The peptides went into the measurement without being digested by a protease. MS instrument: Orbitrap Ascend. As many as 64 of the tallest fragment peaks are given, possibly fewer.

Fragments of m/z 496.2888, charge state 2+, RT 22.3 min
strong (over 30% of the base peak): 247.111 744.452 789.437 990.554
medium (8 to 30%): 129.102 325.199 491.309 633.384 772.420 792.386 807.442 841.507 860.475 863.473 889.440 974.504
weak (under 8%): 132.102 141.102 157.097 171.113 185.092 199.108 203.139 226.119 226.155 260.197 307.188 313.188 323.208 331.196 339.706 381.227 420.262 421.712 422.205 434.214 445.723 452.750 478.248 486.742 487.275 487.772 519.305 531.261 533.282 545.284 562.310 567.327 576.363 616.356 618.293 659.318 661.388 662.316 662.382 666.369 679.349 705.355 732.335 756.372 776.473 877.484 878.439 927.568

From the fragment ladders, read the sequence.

The precursor appears at m/z 496.2888 with charge 2+; its neutral mass is 990.563 Da.

The y ions, taken from the C-terminus, build up from water plus a proton (19.018):
y1 132.102: +113.084 = L/I
y2 203.139: +71.037 = A
y3 331.196: +128.057 = Q
y5 567.327: +236.131 = a gap that may be H + V (this step gives no order)
y 863.473: +296.146 = an unassigned stretch
Subtracting the last y ion from MH+: 128.10 = K

b series, N-terminal end first, starting from the mass of a proton (1.007):
b2 226.155: +225.148 = a gap that may be K + P (this step gives no order)
b 562.310: +336.155 = an unassigned stretch
b 789.437: +227.127 = a gap that may be A + R, or L/I + N, or Q + V (this step gives no order)
b 860.475: +71.038 = A
MH+ less water exceeds the last b ion by 113.08, corresponding to L/I

Given the precursor mass, the b ion at 226.155 and the y ion at 863.473 break bonds that are 97.05 apart: P
Given the precursor mass, the b ion at 226.155 and the y ion at 567.327 break bonds that are 199.10 apart: a gap that may be A + Q (this step gives no order)
Given the precursor mass, the b ion at 562.310 and the y ion at 567.327 break bonds that are 137.06 apart: H
Given the precursor mass, the b ion at 562.310 and the y ion at 331.196 break bonds that are 99.07 apart: V

Putting the steps together: KP{199.10}HVQAL. This is not a full sequence. Each L may be isoleucine.

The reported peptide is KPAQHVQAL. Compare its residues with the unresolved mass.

AQ accounts for the 199.10 gap (calc. 199.096).
Peptide mass: 990.561 Da (calculated).

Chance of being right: 99%
Peak labels: 789.437: b7, 860.475: b8, 863.473: y8, 562.310: b5, 226.155: b2, 313.188: y3-H2O, 487.772: p-NH3 2+, 132.102: y1, 203.139: y2, 533.282: internal PAQHV, 434.214: internal PAQH, 331.196: y3, 567.327: y5, 545.284: b5-NH3
Probably co-isolated: APRPPPKPM (2+, m/z 495.78): 247.111: y2, 325.199: b3, 519.305: b5, 616.356: b6, 666.369: y6, 744.452: b7, 841.507: b8